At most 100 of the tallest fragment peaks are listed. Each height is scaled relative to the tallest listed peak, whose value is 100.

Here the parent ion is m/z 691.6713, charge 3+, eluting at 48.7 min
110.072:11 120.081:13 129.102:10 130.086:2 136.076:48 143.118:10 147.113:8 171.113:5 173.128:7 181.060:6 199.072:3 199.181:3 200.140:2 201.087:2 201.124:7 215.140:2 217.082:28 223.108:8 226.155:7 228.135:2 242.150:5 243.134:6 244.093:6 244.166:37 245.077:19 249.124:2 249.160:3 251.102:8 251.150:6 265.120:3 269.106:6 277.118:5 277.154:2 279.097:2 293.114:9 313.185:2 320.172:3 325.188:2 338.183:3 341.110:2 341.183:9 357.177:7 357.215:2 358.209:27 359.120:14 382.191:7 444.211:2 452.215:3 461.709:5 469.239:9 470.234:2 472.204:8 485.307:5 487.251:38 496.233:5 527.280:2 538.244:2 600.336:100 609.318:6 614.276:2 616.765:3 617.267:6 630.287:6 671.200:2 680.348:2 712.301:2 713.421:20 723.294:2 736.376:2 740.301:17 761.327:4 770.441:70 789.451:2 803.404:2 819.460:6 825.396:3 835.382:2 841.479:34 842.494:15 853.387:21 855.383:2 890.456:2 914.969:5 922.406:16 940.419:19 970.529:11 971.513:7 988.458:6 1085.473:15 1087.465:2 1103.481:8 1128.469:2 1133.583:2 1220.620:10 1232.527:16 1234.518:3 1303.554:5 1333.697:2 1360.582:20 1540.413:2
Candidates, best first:
  DENLMHISYEAGILENPK (0.99)
Mods: none
Calculated mass: 2071.9885 Da
Explained intensity: 85%
Protein match: Argininosuccinate synthase (ASS1, P00966)
Order not fixed by the main ion series: D1-E2, M5-H6
Peak identities:
- y5, 600.336
- y7, 770.441
- immonium Y, 136.076
- y4, 487.251
- y2, 244.166
- y8, 841.479
- a2, 217.082
- y3, 358.209
- b7, 853.387
- b12, 1360.582
- y6, 713.421
- b8, 940.419
- b2, 245.077
- b6, 740.301
- b8-H2O, 922.406
- b10, 1232.527
- b9-H2O, 1085.473
- b3, 359.120
- immonium H, 110.072
- y9, 970.529
- int. GI-CO, 143.118
- y1-H2O, 129.102
- y11, 1220.620
- y4-H2O, 469.239
- y3-NH3, 341.183
- int. YE, 293.114
- b4, 472.204
- b9, 1103.481
- int. SY, 251.102
- int. SY-CO, 223.108
- y1, 147.113
- int. LMH, 382.191
- y2-H2O, 226.155
- int. IS, 201.124
- int. IS-CO, 173.128
- int. ENL, 357.177
- int. MH, 269.106
- int. LE, 243.134
- int. EN, 244.093
- int. HI, 251.150
- int. AGI, 242.150
- int. GI, 171.113
- y16^2, 914.969
- int. NLMH, 496.233
- b8-H2O^2, 461.709
- b11, 1303.554
- int. YE-CO, 265.120
- b10^2, 616.765
- int. HIS-H2O, 320.172
- a7, 825.396
- int. HIS, 338.183
- a4, 444.211
- int. LE-CO, 215.140
- y10, 1133.583
- b7-H2O, 835.382
- int. EA, 201.087
- y1-NH3, 130.086
- y12, 1333.697
- int. NL-CO, 200.140
- y6^2, 357.215
- b3-H2O, 341.110
- int. NL, 228.135

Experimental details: The sample derives from Homo sapiens. Fragment ions were generated by HCD.